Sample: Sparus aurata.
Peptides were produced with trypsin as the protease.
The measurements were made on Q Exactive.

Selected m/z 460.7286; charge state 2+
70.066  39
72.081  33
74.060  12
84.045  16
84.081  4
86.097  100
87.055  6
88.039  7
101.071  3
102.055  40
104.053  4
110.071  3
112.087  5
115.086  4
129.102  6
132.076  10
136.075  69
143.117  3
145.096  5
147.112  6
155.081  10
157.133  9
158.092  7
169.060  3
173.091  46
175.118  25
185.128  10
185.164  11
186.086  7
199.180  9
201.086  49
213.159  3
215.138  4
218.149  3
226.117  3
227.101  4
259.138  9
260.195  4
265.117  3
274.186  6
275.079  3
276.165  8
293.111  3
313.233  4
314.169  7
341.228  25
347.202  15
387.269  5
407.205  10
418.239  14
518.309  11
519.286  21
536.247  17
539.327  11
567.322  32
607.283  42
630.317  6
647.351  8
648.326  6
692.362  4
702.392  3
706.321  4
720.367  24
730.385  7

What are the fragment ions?
86.097 immonium L/I | 201.086 b2 | 173.091 a2 | 607.283 y5 | 102.055 immonium E | 175.118 y1 | 720.367 y6 | 536.247 y4 | 84.045 immonium E-H2O | 74.060 immonium T | 407.205 y3 | 259.138 y2-NH3 | 276.165 y2 | 158.092 y1-NH3 | 314.169 b3 | 112.087 immonium R-NH3 | 104.053 immonium M

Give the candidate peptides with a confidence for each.
#1 AEIAEMTR (99%)
Probably co-isolated: RLAPEYETAATR (3+), giving 341.228 b3 | 347.202 y3 | 418.239 y4 | 519.286 y5 | 567.322 b5 | 648.326 y6 | 730.385 b6